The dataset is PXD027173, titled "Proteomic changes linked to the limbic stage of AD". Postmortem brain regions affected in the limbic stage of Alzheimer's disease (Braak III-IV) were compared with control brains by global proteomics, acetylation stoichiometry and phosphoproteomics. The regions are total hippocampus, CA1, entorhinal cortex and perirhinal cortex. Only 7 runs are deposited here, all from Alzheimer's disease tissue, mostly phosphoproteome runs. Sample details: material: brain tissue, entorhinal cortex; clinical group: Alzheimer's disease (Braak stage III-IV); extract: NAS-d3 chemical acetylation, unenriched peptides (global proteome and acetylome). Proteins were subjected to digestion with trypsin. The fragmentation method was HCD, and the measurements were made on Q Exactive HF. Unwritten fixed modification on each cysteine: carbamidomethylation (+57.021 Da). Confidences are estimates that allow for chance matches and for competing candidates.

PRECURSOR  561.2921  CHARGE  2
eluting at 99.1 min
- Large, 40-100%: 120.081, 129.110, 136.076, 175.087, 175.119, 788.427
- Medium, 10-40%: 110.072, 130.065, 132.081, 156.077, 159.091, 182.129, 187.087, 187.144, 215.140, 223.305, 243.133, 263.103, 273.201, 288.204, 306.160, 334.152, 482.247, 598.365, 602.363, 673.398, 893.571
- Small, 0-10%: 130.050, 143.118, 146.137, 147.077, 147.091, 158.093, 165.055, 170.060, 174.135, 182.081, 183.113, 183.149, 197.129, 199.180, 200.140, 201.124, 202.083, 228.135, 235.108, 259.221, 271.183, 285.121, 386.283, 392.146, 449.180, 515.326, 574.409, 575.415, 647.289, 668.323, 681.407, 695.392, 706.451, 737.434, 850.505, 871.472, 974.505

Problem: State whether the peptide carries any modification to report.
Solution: No, none.

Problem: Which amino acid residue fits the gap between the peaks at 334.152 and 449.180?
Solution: Spacing 115.028 -> aspartate (D), residue mass 115.027.

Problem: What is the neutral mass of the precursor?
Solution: Evaluating 2 × (m/z − 1.00728) gives 1120.570 Da.

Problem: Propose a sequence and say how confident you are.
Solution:
- FWDASGVALR	99%

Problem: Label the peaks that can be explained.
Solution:
m/z 120.08: imm F
m/z 158.09: y1-NH3+
m/z 159.09: imm W
m/z 175.12: y1+
m/z 228.14: internal GVA
m/z 288.20: y2+
m/z 306.16: a2+
m/z 334.15: b2+
m/z 449.18: b3+
m/z 515.33: y5+
m/z 602.36: y6+
m/z 673.40: y7+
m/z 788.43: y8+
m/z 974.51: y9+